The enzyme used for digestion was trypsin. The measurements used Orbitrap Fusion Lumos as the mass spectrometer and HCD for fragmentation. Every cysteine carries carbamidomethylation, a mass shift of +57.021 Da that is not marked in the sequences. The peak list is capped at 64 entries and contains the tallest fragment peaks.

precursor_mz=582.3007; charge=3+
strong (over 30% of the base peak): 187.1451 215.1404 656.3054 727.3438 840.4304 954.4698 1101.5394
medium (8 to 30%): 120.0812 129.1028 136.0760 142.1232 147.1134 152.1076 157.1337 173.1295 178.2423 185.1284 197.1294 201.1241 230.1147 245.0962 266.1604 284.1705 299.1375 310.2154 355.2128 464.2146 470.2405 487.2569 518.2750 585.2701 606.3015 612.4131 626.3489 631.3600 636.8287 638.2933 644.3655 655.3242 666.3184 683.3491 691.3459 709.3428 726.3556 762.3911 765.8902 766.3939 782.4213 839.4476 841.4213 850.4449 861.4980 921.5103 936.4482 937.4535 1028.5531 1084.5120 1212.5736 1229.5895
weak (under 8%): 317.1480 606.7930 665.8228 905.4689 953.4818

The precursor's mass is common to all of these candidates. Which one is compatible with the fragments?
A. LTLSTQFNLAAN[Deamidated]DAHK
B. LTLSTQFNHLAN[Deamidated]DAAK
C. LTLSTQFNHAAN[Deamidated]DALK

A.

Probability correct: 99%
Interpreted peaks: y_7 727.3438 | y_6 656.3054 | a_2 187.1451 | y_10 1101.5394 | y_9 954.4698 | b_2 215.1404 | y_8 840.4304 | immonium F 120.0812 | y_13^2 709.3428 | y_2 284.1705 | b_2-18 197.1294 | y_4 470.2405 | b_3-18 310.2154 | y_5 585.2701 | int. TQ 230.1147 | y_3 355.2128 | y_11-18^2 606.3015 | y_14^2 M+1 766.3939 | int. LS 201.1241 | y_9-17 937.4535 | y_14^2 765.8902 | y_10-17 1084.5120 | y_1-18 129.1028 | y_1 147.1134 | int. STQ-18 299.1375 | b_6-18 626.3489 | y_11 1229.5895 | y_11-17 1212.5736 | int. LA 185.1284 | y_6-18 638.2933 | int. LS-28 173.1295 | y_9-18 936.4482 | y_2-18 266.1604 | int. LA-28 157.1337 | y_12^2 M+1 666.3184 | b_6 644.3655 | int. STQF 464.2146 | y_12^2 665.8228 | b_8 905.4689 | y_11-17^2 606.7930 | int. STQ 317.1480